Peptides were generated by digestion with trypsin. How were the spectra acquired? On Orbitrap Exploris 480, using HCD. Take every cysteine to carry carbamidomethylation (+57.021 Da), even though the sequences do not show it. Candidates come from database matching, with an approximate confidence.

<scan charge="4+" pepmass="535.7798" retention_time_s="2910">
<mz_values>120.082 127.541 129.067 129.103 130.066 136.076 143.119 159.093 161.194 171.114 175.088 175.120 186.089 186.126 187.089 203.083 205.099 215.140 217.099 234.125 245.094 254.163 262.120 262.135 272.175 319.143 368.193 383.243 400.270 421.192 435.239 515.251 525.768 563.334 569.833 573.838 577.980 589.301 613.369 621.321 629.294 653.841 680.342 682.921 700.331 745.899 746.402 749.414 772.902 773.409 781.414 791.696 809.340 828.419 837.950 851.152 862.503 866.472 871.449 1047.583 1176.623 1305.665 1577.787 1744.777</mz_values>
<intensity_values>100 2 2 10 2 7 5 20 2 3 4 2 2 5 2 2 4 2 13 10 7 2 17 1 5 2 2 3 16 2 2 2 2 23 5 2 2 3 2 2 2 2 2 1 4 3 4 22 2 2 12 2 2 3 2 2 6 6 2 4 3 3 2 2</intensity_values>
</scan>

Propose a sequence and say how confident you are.
FNFGIAGKEEGQLWYPRK
Confidence: high, 99%
Also possible: none

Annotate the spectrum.
120.082: Imm-F, 563.334: y4, 749.414: y5, 159.093: Imm-W, 262.120: b2, 400.270: y3, 781.414: y13(2+), 234.125: a2, 129.103: y1-18, 136.076: Imm-Y, 245.094: b2-17, 862.503: y6, 866.472: y15(2+), 143.119: int. GI-28, 186.126: int. GK, 1047.583: y8, 746.402: y12(2+) M+1, 205.099: int. FG, 171.114: int. GI, 383.243: y3-17, 1176.623: y9, 1305.665: y10, 745.899: y12(2+), 254.163: int. PR, 577.980: y15(3+), 186.089: int. GQ, 773.409: y13-17(2+) M+1, 319.143: int. NFG, 772.902: y13-17(2+), 837.950: y14(2+), 129.067: int. AG, 1577.787: b14

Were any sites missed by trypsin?
The count is 2, after K8 and R17.

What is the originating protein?
Brain tumor protein-like (LOC113508404, A0A7E5X1Z5), residues 642 to 659.

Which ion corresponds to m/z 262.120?
What appears at m/z 262.120 is b2, namely the first 2 residues (FN), charge 1+.